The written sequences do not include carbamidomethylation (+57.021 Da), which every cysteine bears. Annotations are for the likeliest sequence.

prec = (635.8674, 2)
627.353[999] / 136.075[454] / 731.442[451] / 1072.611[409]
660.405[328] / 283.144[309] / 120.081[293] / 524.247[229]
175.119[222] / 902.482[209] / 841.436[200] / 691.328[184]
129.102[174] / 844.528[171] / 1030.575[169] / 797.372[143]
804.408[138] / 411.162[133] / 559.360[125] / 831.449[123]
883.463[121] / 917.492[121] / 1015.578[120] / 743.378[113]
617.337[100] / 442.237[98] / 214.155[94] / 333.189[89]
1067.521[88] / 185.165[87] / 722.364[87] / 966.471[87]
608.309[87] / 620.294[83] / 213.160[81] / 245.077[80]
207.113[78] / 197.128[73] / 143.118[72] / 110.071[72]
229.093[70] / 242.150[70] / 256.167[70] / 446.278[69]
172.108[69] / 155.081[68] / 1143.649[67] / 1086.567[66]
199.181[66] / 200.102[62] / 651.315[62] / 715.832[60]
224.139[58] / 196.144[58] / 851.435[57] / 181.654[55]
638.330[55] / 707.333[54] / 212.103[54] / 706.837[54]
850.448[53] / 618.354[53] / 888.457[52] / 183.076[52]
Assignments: H immonium at 110.071 | F immonium at 120.081 | y1 at 175.119 | b3 at 256.167 | parent-NH3^2 at 627.353 | y7 at 831.449 | y8 at 902.482 | y9 at 1015.578
Proposed peptide: AAILASIAFHTR [90%]
Monoisotopic mass: 1269.7194 Da
Intensity explained: 24%
Cleavages seen: 4 of 11
Protein: Homoserine dehydrogenase (hom, P9WPX1)

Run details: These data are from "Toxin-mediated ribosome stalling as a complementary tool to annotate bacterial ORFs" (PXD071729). The material is from Mycobacterium tuberculosis H37Rv. Proteins were digested with trypsin. MS instrument: Orbitrap Eclipse.